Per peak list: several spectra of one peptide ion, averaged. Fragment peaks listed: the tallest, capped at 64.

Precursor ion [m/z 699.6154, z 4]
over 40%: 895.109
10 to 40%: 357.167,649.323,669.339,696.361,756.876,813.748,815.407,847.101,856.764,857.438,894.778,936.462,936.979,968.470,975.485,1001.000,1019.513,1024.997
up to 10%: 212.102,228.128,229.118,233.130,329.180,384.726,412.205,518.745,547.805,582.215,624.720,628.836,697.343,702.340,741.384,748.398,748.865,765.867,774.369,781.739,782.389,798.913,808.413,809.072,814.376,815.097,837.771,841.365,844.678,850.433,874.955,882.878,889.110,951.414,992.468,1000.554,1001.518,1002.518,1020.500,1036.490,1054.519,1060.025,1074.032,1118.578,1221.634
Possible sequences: {"LN(deam)GAPNKVEEIVQFHVGDVVTC(cam)LQK": "probable, 95%"}
Modifications: deamidation on N2 and carbamidomethylation on C22; Calculated mass: 2794.4324 Da; Bond coverage: 13 of 24; Order taken from the database: G3-A4, P5-K7, E10-I11, F14-H15, G17-V19, T21-K25
Peak labels: b(2) 229.118; a(4) 329.180; b(4) 357.167; b(10)-NH3 2+ 518.745; y(5) 649.323; b(7) 696.361; b(13) 2+ 697.343; y(6) 748.398; y(13)-H2O 2+ 756.876; y(13) 2+ 765.867; y(21) 3+ 813.748; y(14) 2+ 815.407; y(24) 3+ 894.778; y(16) 2+ 936.462; y(16) 2+ 13C 936.979; y(17)-NH3 2+ 992.468; y(17) 2+ 1001.000; y(9)-H2O 1001.518; y(9)-NH3 1002.518; y(9) 1019.513; y(9) 13C 1020.500; b(10)-NH3 1036.490; b(20) 2+ 1074.032; y(10) 1118.578

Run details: organism=Zea mays. Ion dissociation was performed by CID.